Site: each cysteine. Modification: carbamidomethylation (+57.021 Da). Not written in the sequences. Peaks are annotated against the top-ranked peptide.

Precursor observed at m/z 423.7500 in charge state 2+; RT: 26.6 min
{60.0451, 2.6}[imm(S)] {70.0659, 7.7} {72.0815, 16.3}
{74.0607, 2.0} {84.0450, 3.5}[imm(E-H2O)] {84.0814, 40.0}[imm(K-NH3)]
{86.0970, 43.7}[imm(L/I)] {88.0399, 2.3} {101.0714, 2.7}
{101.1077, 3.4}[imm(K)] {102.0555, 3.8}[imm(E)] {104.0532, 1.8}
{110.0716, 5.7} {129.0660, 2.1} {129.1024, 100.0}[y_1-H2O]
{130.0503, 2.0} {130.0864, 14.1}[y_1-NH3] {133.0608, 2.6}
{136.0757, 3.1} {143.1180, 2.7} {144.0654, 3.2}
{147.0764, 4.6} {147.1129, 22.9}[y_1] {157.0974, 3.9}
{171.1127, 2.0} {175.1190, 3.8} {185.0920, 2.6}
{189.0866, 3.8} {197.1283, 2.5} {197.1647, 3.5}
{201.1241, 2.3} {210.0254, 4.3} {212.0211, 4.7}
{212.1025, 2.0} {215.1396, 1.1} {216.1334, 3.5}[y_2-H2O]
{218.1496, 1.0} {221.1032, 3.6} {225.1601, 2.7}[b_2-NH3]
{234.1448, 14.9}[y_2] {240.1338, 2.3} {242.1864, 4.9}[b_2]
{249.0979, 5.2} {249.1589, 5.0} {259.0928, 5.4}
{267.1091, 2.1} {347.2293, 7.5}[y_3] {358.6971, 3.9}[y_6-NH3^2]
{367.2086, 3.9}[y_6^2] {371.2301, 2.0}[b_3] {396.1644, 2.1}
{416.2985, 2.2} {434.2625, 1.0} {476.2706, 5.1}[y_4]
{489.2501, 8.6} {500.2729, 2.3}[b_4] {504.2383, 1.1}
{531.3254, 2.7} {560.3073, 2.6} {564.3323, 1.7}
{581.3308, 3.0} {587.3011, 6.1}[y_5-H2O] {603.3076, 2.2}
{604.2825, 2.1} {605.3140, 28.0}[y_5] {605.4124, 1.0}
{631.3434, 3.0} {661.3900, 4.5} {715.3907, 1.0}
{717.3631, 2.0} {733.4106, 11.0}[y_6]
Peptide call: LKEEISK (prob. 0.90)
PTMs: none; Precursor error: -0.5 ppm

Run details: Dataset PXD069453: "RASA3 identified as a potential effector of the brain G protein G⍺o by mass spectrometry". The analysed material came from Mus musculus. The sample: material: whole brain lysate immunoprecipitate; treatment: control IgG IP; extract: gel plug in-gel tryptic digest. Digestion protease: trypsin. Note that the instrument was Q Exactive Plus.